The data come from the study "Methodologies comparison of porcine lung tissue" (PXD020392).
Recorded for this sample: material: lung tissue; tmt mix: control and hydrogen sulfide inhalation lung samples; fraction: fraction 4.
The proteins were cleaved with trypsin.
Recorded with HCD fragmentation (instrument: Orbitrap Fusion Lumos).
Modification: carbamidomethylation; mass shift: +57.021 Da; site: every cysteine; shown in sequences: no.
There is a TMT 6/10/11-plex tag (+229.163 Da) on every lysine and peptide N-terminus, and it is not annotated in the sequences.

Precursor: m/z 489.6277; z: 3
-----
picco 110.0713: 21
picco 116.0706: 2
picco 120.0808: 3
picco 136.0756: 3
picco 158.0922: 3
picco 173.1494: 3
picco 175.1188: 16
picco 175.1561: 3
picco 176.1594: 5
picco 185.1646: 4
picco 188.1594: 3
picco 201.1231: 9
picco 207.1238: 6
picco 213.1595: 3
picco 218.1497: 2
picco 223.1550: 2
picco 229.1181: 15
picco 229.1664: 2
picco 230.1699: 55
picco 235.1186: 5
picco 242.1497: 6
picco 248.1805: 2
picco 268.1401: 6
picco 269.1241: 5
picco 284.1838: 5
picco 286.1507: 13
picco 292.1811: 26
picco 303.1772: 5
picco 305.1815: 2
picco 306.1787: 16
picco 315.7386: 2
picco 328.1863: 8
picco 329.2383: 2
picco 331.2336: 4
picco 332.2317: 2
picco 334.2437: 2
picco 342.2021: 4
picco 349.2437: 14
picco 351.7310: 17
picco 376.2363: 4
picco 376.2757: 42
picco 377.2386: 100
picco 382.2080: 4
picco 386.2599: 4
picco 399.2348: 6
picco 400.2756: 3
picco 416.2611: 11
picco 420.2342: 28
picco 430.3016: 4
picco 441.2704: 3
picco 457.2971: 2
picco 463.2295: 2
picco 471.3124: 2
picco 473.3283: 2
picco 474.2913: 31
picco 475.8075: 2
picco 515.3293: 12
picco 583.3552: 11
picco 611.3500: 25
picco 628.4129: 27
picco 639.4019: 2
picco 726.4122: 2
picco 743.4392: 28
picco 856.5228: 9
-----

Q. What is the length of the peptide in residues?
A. Length: 10 residues.

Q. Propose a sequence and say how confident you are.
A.
1. FPHIDLVIQR (0.99)

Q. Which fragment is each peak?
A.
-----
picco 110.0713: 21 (H immonium)
picco 116.0706: 2 (?)
picco 120.0808: 3 (F immonium)
picco 136.0756: 3 (?)
picco 158.0922: 3 (y1-NH3)
picco 173.1494: 3 (?)
picco 175.1188: 16 (y1)
picco 175.1561: 3 (?)
picco 176.1594: 5 (?)
picco 185.1646: 4 (LV-CO internal)
picco 188.1594: 3 (?)
picco 201.1231: 9 (ID-CO internal)
picco 207.1238: 6 (PH-CO internal)
picco 213.1595: 3 (LV internal)
picco 218.1497: 2 (?)
picco 223.1550: 2 (?)
picco 229.1181: 15 (ID internal)
picco 229.1664: 2 (?)
picco 230.1699: 55 (cleaved tag)
picco 235.1186: 5 (PH internal)
picco 242.1497: 6 (IQ internal)
picco 248.1805: 2 (?)
picco 268.1401: 6 (?)
picco 269.1241: 5 (?)
picco 284.1838: 5 (?)
picco 286.1507: 13 (y2-NH3)
picco 292.1811: 26 (?)
picco 303.1772: 5 (y2)
picco 305.1815: 2 (?)
picco 306.1787: 16 (b3 2+)
picco 315.7386: 2 (?)
picco 328.1863: 8 (DLV internal)
picco 329.2383: 2 (?)
picco 331.2336: 4 (?)
picco 332.2317: 2 (?)
picco 334.2437: 2 (?)
picco 342.2021: 4 (IDL internal)
picco 349.2437: 14 (a1)
picco 351.7310: 17 (?)
picco 376.2363: 4 (?)
picco 376.2757: 42 (?)
picco 377.2386: 100 (b1)
picco 382.2080: 4 (?)
picco 386.2599: 4 (?)
picco 399.2348: 6 (y3-NH3)
picco 400.2756: 3 (?)
picco 416.2611: 11 (y3)
picco 420.2342: 28 (b5 2+)
picco 430.3016: 4 (?)
picco 441.2704: 3 (IDLV internal)
picco 457.2971: 2 (?)
picco 463.2295: 2 (PHID internal)
picco 471.3124: 2 (?)
picco 473.3283: 2 (?)
picco 474.2913: 31 (b2)
picco 475.8075: 2 (?)
picco 515.3293: 12 (y4)
picco 583.3552: 11 (a3)
picco 611.3500: 25 (b3)
picco 628.4129: 27 (y5)
picco 639.4019: 2 (?)
picco 726.4122: 2 (y6-NH3)
picco 743.4392: 28 (y6)
picco 856.5228: 9 (y7)
-----

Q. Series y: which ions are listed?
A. y1, y2, y3, y4, y5, y6 and y7.